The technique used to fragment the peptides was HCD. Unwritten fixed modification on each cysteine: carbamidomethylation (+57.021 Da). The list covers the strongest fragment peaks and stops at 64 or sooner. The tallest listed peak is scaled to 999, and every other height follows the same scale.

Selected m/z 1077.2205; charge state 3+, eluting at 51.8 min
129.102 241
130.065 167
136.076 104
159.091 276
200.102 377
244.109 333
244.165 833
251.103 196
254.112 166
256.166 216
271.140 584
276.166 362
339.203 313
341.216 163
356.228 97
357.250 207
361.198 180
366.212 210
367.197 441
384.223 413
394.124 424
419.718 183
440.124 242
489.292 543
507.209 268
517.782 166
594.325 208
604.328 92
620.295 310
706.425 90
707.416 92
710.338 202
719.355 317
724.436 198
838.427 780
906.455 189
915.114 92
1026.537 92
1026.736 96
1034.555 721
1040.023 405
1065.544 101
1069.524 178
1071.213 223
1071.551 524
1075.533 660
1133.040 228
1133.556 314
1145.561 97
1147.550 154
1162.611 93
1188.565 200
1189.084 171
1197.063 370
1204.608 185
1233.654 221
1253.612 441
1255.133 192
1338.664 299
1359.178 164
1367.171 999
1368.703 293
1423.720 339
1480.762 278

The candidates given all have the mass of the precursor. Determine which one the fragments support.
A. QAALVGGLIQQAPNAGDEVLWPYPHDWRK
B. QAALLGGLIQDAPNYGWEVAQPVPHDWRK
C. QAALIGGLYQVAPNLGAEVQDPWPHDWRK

Choice B, QAALLGGLIQDAPNYGWEVAQPVPHDWRK. Matched b and y ions stand at 8 for A, 20 for B and 12 for C.

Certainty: high
Explained peaks:
ion	m/z
y24++	1367.171
y6	838.427
y8	1034.555
y18++	1075.533
b3	271.140
y3	489.292
precursor-NH3+++	1071.551
b4-NH3	367.197
y21++	1253.612
b4	384.223
y17++	1040.023
b2	200.102
y20++	1197.063
y25++	1423.720
internal GW	244.109
y23++	1338.664
immonium W	159.091
y1-H2O	129.102
y19++	1133.040
precursor-H2O+++	1071.213
y10	1233.654
internal AAL	256.166
b4-H2O	366.212
b7-NH3	594.325
y20-NH3++	1188.565
b8	724.436
y6++	419.718
b3-NH3	254.112
y8++	517.782
internal LLGG	341.216
immonium Y	136.076
a4	356.228
y9	1162.611
b8-NH3	707.416
y4	604.328
b8-H2O	706.425